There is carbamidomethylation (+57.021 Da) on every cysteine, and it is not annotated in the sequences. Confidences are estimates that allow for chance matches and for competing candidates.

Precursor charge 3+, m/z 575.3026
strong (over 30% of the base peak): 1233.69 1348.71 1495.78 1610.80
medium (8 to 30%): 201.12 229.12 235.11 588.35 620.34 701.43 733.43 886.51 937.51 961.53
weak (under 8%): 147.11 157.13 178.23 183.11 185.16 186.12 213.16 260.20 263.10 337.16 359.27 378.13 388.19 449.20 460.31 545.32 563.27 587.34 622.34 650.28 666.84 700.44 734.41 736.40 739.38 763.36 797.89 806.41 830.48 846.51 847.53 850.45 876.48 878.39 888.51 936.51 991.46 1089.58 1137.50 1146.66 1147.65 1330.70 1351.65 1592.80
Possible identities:
1) LDFDSGKDLLCTVLK, 99%
Chemical formula: C76H126N18O25S
Mass error: -0.1 ppm
Explained intensity: 82%
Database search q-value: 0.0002
Annotation:
147.11: y1
185.16: int VL-CO
186.12: int GK
201.12: a2
213.16: int VL
229.12: b2
235.11: int DF-CO
260.20: y2
263.10: int DF
359.27: y3
378.13: int DFD
460.31: y4
545.32: y9²⁺
620.34: y5
733.43: y6
739.38: y13-H2O²⁺
763.36: b7
846.51: y7
878.39: b8
961.53: y8
991.46: b9
1146.66: y10
1233.69: y11
1330.70: y12-H2O
1348.71: y12
1495.78: y13
1592.80: y14-H2O
1610.80: y14

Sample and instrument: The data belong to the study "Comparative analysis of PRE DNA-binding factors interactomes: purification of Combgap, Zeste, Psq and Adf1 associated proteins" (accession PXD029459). The analysed material came from Drosophila melanogaster. Sample conditions: strain: S2 cells; material: nuclear extract; extract: immunoprecipitation eluate. Protease: trypsin. Instrument for these spectra: Orbitrap Fusion Lumos.